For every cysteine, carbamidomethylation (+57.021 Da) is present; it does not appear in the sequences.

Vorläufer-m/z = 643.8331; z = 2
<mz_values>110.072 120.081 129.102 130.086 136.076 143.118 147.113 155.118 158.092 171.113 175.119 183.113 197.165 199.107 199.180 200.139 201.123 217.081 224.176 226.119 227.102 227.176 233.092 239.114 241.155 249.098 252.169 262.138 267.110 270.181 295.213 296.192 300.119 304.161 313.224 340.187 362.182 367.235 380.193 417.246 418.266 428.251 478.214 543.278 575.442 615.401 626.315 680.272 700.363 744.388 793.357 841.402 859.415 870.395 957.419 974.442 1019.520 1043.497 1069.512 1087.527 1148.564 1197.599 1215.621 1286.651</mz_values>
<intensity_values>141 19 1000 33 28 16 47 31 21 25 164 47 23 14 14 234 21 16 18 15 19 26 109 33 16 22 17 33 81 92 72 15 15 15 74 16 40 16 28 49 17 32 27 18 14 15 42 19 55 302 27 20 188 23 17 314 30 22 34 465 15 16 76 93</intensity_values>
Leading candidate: AKLDDTPELER
Match probability: 99%
Modified residues: none
Calculated monoisotopic mass: 1285.6514 Da
Precursor mass error: +0.2 ppm
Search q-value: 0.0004
Source protein: Isocitrate dehydrogenase [NADP] (LOC118262464, A0A2H1WMR5)
Protein positions: 367-377
Taxon: Spodoptera frugiperda
Precursor neutral mass: 1285.652 Da
Order taken from the database: T6-E8
Annotation: 1087.527 -> y_9 | 974.442 -> y_8 | 744.388 -> y_6 | 200.139 -> b_2 | 859.415 -> y_7 | 175.119 -> y_1 | 1286.651 -> parent | 1215.621 -> y_10 | 313.224 -> b_3 | 295.213 -> b_3-H2O | 417.246 -> y_3 | 183.113 -> b_2-NH3 | 626.315 -> b_6-H2O | 1069.512 -> y_9-H2O | 428.251 -> b_4 | 171.113 -> internal-TP-CO | 158.092 -> y_1-NH3 | 841.402 -> y_7-H2O | 227.102 -> internal-PE | 543.278 -> b_5 | 957.419 -> y_8-NH3 | 340.187 -> internal-PEL | 217.081 -> internal-DT | 304.161 -> y_2 | 199.107 -> internal-TP

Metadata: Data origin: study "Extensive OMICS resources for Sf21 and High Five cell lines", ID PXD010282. The study's record names Spodoptera frugiperda and Trichoplusia ni. Conditions of this sample: strain: Sf21; material: cells; extract: tryptic peptides, high pH reversed-phase prefractionated; method: MaxQuant Andromeda peak list, HCD FTMS. Protease: trypsin. The software merged each recognised isotope cluster into one peak at charge 1.